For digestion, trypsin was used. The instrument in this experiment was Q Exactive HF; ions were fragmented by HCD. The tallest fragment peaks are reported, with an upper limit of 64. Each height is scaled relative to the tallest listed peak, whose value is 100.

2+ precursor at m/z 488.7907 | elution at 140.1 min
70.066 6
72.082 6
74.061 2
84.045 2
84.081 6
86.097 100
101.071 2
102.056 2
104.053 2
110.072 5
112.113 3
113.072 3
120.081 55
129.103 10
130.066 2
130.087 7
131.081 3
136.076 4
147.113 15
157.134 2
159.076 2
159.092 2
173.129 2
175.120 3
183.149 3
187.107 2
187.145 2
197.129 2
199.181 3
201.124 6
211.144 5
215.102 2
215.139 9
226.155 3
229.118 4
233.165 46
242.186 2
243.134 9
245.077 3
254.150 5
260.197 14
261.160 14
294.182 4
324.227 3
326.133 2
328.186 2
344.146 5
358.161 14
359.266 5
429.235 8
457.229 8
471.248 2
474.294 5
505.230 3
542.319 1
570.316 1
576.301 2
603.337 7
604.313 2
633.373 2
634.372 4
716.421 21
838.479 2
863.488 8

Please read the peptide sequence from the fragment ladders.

Neutral mass 975.567 Da (precursor m/z 488.7907, 2+).

y ladder from the C-terminus, baseline water + proton = 19.018:
y1 147.113: +128.095 = K
y2 260.197: +113.084 = L/I
y3 359.266: +99.069 = V
y4 474.294: +115.028 = D
y5 603.337: +129.043 = E
y6 716.421: +113.084 = L/I
y7 863.488: +147.067 = F
Last y ion to whole peptide (MH+): 113.09 = L/I

The matched peptide reads LFLEDVLK and has a calculated mass of 975.564 Da. The ladders do not distinguish L from I.

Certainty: almost certain, 99%
What each peak is:
72.082 → imm(V)
84.045 → imm(E-H2O)
84.081 → imm(K-NH3)
86.097 → imm(L/I)
102.056 → imm(E)
120.081 → imm(F)
129.103 → y1-H2O
130.087 → y1-NH3
147.113 → y1
187.107 → internal DV-CO
215.102 → internal DV
215.139 → internal LE-CO
233.165 → a2
242.186 → y2-H2O
243.134 → internal LE
245.077 → internal ED
260.197 → y2
261.160 → b2
326.133 → internal EDV-H2O
328.186 → internal DVL
344.146 → internal EDV
358.161 → internal LED
359.266 → y3
457.229 → internal LEDV
474.294 → y4
505.230 → internal FLED
603.337 → y5
716.421 → y6
863.488 → y7